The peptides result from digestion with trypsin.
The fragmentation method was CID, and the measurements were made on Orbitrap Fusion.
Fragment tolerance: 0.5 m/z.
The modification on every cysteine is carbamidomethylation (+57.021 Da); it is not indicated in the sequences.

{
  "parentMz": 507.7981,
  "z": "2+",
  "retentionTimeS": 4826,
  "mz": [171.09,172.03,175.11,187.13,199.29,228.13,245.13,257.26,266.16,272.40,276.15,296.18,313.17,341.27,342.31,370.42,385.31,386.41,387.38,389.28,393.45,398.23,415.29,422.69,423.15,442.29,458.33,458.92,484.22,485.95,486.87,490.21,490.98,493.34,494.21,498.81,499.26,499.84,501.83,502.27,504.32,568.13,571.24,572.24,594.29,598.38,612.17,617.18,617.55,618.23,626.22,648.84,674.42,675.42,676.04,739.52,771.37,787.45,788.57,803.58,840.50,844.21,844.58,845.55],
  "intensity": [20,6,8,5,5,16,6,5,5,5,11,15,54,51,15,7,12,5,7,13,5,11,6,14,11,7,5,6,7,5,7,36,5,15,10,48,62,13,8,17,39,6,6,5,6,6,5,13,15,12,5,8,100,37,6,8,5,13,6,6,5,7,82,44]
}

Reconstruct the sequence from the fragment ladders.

The precursor sits at m/z 507.7981 with charge 2+, so the neutral mass is 1013.582 Da.

y series, reading in from the C-terminus, initial value water plus a proton (19.018):
y1 175.11: +156.09 = R
y2 276.15: +101.04 = T
y3 389.28: +113.13 = L/I
y4 504.32: +115.04 = D
y5 617.55: +113.23 = L/I
y6 674.42: +56.87 = G
y7 787.45: +113.03 = L/I
y8 844.58: +57.13 = G
Taking the last y ion from MH+ leaves 170.01 = tentatively A + V, or G + L/I, order unknown

With a proton (1.007) as the starting point, the b ladder from the N-terminus reads:
b2 171.09: +170.08 = tentatively A + V, or G + L/I, order unknown
b3 228.13: +57.04 = G
b4 341.27: +113.14 = L/I
b5 398.23: +56.96 = G
b? 739.52: +341.29 = a gap, not read here
b? 840.50: +100.98 = T
From the final b ion to the full peptide (MH+, water subtracted): 156.08 = R

Result: (170.08 Da)GLGLDLTR, incomplete where a mass is shown. L = Leu or Ile.

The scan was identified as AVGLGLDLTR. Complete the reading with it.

170.08: AV, 170.106 by calculation
Whole peptide: calculated 1013.587 Da, measured 1013.582.

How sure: confident
Labelled peaks: b2 = 171.09, y1 = 175.11, b3 = 228.13, y2 = 276.15, b4 = 341.27, y7-H2O^2 = 385.31, y3 = 389.28, b5 = 398.23, y8^2 = 422.69, b6-H2O = 493.34, parent-H2O^2 = 499.26, y4 = 504.32, a7 = 598.38, y5 = 617.55, y6 = 674.42, y6 13C = 675.42, b8 = 739.52, y7 = 787.45, y7 13C = 788.57, b9 = 840.50, y8 = 844.58, y8 13C = 845.55